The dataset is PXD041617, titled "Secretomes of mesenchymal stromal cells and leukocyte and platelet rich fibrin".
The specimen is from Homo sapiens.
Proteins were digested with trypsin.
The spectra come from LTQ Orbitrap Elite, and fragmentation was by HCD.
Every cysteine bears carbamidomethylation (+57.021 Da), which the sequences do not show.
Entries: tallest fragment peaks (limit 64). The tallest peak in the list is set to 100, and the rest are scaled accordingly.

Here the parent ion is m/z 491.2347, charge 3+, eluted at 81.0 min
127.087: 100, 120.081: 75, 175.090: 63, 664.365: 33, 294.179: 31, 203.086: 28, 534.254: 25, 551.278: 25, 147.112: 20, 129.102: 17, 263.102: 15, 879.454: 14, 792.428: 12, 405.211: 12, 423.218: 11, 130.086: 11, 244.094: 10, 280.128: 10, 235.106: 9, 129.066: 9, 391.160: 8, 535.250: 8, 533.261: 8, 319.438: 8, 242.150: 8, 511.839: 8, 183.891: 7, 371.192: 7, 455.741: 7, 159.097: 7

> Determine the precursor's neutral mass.
The expression (m/z − 1.00728) × 3 evaluates to 1470.682 Da.

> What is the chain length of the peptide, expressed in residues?
Peptide length = 12 residues.

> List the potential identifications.
AMFDQSQIQEFK
Probability correct: 0.99

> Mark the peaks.
120.081,immonium F
129.102,y1-H2O
130.086,y1-NH3
147.112,y1
175.090,a2
203.086,b2
235.106,internal-FD-CO
242.150,internal-QI
244.094,internal-DQ
263.102,internal-FD
294.179,y2
371.192,internal-IQE
391.160,internal-FDQ
405.211,y3-H2O
423.218,y3
534.254,y4-NH3
551.278,y4
664.365,y5
792.428,y6
879.454,y7

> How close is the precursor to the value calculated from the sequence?
That is an error of +0.6 ppm, since the calculated m/z is 491.2344.

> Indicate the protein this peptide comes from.
Myosin regulatory light polypeptide 9 (MYL9, P24844), residues 24 to 35 (not unique: other genes encoding it, 2).

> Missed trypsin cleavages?
No missed cleavages.

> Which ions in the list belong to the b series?
b2.